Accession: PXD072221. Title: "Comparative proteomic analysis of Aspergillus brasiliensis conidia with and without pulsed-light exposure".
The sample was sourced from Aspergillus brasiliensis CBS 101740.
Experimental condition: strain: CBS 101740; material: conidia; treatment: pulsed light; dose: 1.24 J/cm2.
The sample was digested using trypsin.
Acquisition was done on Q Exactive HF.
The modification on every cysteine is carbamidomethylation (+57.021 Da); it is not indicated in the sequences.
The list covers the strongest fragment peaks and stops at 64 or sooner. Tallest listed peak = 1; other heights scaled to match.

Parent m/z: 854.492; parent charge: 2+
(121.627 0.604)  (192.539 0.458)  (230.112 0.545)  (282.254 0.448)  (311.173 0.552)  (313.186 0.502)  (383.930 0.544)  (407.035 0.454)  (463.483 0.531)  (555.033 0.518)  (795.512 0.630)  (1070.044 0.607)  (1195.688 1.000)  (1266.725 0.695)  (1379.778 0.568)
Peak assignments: 1195.69: y12, 1266.73: y13 +A, 1379.78: y14 +L, 311.17: b3-H2O, 313.19: int. QLA
Ranked matches:
1. VTQLASGAQHVLALTAK [about even]
Neutral mass: 1706.969 Da